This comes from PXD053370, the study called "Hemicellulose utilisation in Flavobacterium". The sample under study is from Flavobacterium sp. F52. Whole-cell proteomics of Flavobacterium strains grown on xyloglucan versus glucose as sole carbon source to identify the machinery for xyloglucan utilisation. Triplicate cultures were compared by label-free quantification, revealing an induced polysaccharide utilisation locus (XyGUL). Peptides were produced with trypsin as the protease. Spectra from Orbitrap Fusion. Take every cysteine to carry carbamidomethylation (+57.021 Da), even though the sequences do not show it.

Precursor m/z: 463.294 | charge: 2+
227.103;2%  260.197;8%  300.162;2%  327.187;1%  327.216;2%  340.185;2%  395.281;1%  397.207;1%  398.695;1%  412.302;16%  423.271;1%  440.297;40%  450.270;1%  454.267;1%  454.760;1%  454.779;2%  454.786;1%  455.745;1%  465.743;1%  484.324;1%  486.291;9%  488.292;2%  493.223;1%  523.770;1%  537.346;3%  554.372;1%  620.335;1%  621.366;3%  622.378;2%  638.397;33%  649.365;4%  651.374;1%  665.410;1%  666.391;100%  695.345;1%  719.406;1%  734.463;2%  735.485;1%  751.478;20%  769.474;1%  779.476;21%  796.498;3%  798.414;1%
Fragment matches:
666.39 b6+
440.30 b4+
638.40 a6+
779.48 b7+
751.48 y7-H2O+
412.30 a4+
486.29 y4+
260.20 y2+
649.37 b6-NH3+
537.35 b5+
327.22 b3+
454.78 precursor-NH3++
340.19 int. IPE
227.10 int. PE
423.27 b4-NH3+
769.47 y7+
397.21 int. GIPE
Possible identities:
1) RLGIPELK | 99%
Theoretical neutral mass: 924.5757 Da; Explained intensity: 88%; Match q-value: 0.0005